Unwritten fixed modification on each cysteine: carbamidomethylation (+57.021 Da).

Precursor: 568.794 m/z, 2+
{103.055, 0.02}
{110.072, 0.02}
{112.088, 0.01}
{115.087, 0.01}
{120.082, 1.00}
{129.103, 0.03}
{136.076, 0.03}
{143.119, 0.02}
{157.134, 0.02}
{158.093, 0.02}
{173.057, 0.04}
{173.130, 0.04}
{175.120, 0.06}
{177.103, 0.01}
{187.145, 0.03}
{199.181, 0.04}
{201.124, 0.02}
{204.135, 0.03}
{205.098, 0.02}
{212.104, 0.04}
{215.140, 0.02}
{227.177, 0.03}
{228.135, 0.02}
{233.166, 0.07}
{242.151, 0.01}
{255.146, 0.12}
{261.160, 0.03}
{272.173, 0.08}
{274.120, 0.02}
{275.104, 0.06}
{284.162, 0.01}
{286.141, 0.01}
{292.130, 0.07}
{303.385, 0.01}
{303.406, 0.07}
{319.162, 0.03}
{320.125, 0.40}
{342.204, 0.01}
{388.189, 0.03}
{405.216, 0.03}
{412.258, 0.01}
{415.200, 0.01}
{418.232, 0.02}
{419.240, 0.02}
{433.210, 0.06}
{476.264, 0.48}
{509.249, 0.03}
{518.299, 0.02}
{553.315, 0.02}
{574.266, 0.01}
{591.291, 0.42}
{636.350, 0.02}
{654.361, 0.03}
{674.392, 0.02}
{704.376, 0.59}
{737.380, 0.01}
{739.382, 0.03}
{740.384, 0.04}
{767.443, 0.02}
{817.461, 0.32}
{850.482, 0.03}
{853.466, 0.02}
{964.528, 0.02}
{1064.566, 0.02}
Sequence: DGLFHEYKK - leaning
Matched peaks: 110.072 Imm-H, 120.082 Imm-F, 129.103 y(1)-H2O, 136.076 Imm-Y, 173.057 b(2), 284.162 y(4)^2, 286.141 b(3), 405.216 a(4), 415.200 b(4)-H2O, 433.210 b(4), 704.376 y(5), 964.528 y(7)

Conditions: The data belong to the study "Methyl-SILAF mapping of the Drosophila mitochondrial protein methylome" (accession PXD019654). This sample is of Drosophila melanogaster origin. The enzyme used for digestion was trypsin. Fragmented by HCD.